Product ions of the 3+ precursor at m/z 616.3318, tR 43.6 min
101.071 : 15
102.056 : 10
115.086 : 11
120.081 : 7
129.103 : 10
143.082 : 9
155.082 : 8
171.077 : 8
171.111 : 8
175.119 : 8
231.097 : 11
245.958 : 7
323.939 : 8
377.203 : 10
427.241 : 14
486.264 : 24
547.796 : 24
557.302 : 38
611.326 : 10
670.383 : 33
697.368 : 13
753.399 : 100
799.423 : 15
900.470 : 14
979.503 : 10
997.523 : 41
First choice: AAQRPTAGPPTELAVRPD (99%)
Mods: none; Molecular formula: C79H131N25O26; Theoretical neutral mass: 1845.9697 Da; Error: +2.1 ppm; Share of listed intensity explained: 85%; Bond coverage: 10 of 17; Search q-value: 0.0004; Measured neutral mass: 1845.974 Da
Annotation: 753.399: b8, 997.523: y9, 557.302: y5, 670.383: y6, 547.796: y10++, 486.264: y4, 101.071: Q immonium, 799.423: y7, 900.470: y8, 427.241: b4, 231.097: y2, 115.086: a2, 979.503: y9-H2O, 377.203: b8++, 102.056: E immonium, 143.082: b2, 155.082: int GP, 171.111: int AV

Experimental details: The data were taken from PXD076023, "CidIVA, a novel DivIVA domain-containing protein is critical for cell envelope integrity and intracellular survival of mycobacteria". FLAG immunoprecipitation from cell lysates; reduction with TCEP, alkylation with iodoacetamide, trypsin digestion 16 h at 37 °C, C18 cleanup; LC-MS/MS on Orbitrap, Proteome Discoverer results. Experimental condition: organism: Mycobacterium smegmatis; material: cell lysate immunoprecipitate; treatment: anti-FLAG pull-down; time: 12 h growth. The enzyme used for digestion was trypsin. Instrument used: orbitrap. Fragmentation used: HCD.